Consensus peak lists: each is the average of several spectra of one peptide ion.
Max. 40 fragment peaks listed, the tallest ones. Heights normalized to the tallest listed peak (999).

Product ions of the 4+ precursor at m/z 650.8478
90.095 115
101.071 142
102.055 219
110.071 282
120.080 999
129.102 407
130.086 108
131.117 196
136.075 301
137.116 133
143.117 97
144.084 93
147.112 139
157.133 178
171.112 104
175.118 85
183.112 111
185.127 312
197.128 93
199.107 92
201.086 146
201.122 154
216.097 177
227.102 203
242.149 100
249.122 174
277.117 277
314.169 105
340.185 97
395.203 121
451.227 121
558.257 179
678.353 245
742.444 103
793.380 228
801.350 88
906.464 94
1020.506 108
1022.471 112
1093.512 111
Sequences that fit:
1. LQDALGDR[Label:13C(6)15N(4)]FLLVTQNIDNLHER[Label:13C(6)15N(4)] (strong)
PTMs: a heavy SILAC label on R8 and a heavy SILAC label on R22; Share of listed intensity explained: 41%; Cleavages seen: 8 of 21; Protein match: NAD-dependent protein deacylase (cobB, P75960); Protein positions: 116-137
What each peak is:
185.127  y(1) +R[Label:13C(6)15N(4)]
314.169  y(2) +E
451.227  y(3) +H
678.353  y(5) +NL
793.380  y(6) +D
906.464  y(7) +I
1020.506  y(8) +N
242.149  b(2) +LQ
101.071  immonium Q
102.055  immonium E
110.071  immonium H
120.080  immonium F

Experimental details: Sample origin: Escherichia coli. Fragmentation used: HCD.